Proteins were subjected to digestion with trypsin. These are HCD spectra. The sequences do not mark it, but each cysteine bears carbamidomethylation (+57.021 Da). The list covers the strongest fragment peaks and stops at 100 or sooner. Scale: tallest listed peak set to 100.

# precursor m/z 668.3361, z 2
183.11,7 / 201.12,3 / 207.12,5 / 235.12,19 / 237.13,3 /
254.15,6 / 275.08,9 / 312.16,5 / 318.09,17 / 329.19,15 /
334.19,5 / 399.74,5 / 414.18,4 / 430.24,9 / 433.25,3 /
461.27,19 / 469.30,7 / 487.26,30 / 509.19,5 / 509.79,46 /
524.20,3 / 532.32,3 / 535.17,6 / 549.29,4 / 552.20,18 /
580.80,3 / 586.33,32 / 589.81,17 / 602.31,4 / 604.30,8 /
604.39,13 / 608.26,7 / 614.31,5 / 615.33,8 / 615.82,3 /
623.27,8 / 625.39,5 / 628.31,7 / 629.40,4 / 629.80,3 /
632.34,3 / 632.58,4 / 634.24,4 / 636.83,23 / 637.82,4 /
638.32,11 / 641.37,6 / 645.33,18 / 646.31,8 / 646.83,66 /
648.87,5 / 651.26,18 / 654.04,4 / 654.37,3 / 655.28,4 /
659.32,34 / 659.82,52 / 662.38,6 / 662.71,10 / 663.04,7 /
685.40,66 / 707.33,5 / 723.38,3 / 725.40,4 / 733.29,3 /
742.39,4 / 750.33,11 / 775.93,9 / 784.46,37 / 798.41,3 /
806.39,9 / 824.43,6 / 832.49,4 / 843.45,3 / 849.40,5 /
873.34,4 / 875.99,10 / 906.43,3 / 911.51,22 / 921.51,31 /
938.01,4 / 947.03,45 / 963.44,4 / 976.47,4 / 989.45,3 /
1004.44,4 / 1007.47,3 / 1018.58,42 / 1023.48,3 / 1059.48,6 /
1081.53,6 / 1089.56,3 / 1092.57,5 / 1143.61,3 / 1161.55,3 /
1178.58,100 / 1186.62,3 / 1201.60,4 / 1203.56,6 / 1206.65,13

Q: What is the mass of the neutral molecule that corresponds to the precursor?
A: 1334.658 Da, i.e. (m/z − 1.00728) × 2.

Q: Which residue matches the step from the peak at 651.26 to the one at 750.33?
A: Delta = 99.07; match: valine (V) (residue mass 99.07).

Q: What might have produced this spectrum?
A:
1) (+43.01)-NCPHVVVGTPGR (90%)

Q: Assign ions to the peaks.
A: PH-CO internal = 207.12, PH internal = 235.12, HV internal = 237.13, y3-NH3 = 312.16, b2 = 318.09, y3 = 329.19, PHV internal = 334.19, y4 = 430.24, PHVV internal = 433.25, y9++ = 461.27, y5 = 487.26, y10++ = 509.79, a4 = 524.20, b4-NH3 = 535.17, b4 = 552.20, y11-H2O++ = 580.80, y6 = 586.33, y11++ = 589.81, a5 = 623.27, b5-NH3 = 634.24, b5 = 651.26, parent-H2O++ = 659.32, parent-NH3++ = 659.82, y7 = 685.40, b6 = 750.33, y8 = 784.46, b7 = 849.40, b8 = 906.43, b9-H2O = 989.45, b9 = 1007.47, y10 = 1018.58, b11 = 1161.55

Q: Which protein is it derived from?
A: ATP-dependent RNA helicase DDX39A (DDX39A, O00148), residues 163 to 174.

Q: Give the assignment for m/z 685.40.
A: m/z 685.40 corresponds to y7, i.e. the last 7 residues (VVGTPGR), charge 1+.

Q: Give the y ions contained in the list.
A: y3, y4, y5, y6, y7, y8, y9, y10 and y11.

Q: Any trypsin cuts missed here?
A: Missed sites: 0.